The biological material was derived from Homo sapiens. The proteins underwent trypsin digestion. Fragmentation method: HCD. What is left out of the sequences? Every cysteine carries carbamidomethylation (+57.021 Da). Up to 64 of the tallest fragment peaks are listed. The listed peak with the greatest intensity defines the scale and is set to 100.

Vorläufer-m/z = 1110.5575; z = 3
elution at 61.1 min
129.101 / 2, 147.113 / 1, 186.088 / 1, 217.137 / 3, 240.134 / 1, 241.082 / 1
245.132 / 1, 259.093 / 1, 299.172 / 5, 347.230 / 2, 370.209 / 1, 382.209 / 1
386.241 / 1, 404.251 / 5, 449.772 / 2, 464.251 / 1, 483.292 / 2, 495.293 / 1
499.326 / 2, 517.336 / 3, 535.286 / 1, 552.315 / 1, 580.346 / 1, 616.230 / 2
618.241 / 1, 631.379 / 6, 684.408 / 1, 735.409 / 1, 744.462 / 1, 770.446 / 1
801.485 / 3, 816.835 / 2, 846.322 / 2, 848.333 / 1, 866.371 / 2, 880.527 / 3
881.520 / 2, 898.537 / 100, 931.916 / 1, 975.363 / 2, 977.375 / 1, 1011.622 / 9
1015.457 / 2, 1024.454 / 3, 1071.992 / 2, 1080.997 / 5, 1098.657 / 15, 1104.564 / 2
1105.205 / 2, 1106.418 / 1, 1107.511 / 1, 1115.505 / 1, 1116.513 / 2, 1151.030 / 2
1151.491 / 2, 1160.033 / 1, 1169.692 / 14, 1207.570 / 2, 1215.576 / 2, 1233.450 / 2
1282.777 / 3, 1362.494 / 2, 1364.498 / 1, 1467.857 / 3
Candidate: MIEEDTEEEEEKASVLGQLASLPGLNLGSLK
Estimated probability: 0.99
PTMs: none
Chemical formula: C142H237N35O54S
Calculated monoisotopic mass: 3328.6596 Da
Error: -2.7 ppm
Backbone bonds with an ion: 19 of 30
Species: Homo sapiens
Observed mass: 3328.651 Da
Residues whose order the peaks leave open: M1-I2, E3-D5, T6-E7, K12-L16, G17-Q18, S29-L30
Fragment ions:
- 147.113: y1
- 347.230: y3
- 404.251: y4
- 517.336: y5
- 631.379: y6
- 744.462: y7
- 801.485: y8
- 898.537: y9
- 449.772: y9(2+)
- 1011.622: y10
- 1098.657: y11
- 1169.692: y12
- 1282.777: y13
- 1467.857: y15
- 245.132: b2
- 618.241: b5
- 848.333: b7
- 977.375: b8
- 1106.418: b9
- 1364.498: b11
- 931.916: b16(2+)
- 1024.454: b18(2+)
- 1080.997: b19(2+)
- 1116.513: b20(2+)
- 1160.033: b21(2+)
- 129.101: y1-H2O
- 386.241: y4-H2O
- 499.326: y5-H2O
- 880.527: y9-H2O
- 816.835: b14-H2O(2+)
- 866.371: b15-H2O(2+)
- 1015.457: b18-H2O(2+)
- 1071.992: b19-H2O(2+)
- 1107.511: b20-H2O(2+)
- 1151.030: b21-H2O(2+)
- 1207.570: b22-H2O(2+)
- 217.137: a2
- 1104.564: p-H2O(3+)
- 186.088: internal GQ
- 241.082: internal EE-H2O
- 259.093: internal EE
- 299.172: internal LGQ
- 370.209: internal GQLA
- 382.209: internal PGLN
- 495.293: internal PGLNL
- 552.315: internal PGLNLG